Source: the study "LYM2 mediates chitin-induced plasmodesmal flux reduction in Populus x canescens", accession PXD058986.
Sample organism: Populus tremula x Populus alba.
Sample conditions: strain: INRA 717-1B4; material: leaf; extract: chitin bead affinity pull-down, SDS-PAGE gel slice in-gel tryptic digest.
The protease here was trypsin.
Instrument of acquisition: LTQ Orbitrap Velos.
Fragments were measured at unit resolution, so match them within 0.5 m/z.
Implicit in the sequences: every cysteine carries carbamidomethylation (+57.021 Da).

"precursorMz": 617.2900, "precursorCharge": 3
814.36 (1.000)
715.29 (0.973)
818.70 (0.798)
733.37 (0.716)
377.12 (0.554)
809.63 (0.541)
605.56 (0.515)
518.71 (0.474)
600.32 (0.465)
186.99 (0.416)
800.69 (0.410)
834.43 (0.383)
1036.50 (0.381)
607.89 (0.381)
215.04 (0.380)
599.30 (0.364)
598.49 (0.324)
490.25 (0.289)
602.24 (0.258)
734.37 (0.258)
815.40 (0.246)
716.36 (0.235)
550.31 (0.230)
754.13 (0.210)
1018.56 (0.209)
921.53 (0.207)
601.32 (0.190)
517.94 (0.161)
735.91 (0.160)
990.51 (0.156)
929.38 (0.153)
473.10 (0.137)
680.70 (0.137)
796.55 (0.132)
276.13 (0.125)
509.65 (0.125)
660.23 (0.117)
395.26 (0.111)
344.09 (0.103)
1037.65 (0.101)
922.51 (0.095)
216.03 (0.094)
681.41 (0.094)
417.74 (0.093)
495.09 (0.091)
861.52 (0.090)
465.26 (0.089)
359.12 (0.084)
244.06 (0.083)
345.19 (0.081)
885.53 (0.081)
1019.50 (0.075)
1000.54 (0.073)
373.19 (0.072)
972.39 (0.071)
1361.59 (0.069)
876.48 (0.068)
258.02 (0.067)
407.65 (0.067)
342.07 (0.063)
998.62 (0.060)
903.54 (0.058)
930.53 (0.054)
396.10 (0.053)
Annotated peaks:
a2	186.99
b2	215.04
y2-H2O	258.02
y2	276.13
b3	344.09
y3-H2O	359.12
y3	377.12
b7 2+	407.65
y7 2+	417.74
b8 2+	465.26
b4	473.10
y4	490.25
y9 2+	518.71
b10-H2O 2+	550.31
y5-H2O	600.32
b5	602.24
b11-H2O 2+	607.89
b6	715.29
y6	733.37
y6 M+1	734.37
y13 2+	754.13
b7	814.36
b7 M+1	815.40
y14 2+	818.70
y7	834.43
y8-H2O	903.54
y8	921.53
y8 M+1	922.51
b8	929.38
b8 M+1	930.53
y9	1036.50
y9 M+1	1037.65
Interpretation: DVEEELVDSTDQLTEK [99%]
Modifications: none; Formula: C76H124N18O35; Calculated mass: 1848.8476 Da; Matched intensity: 66%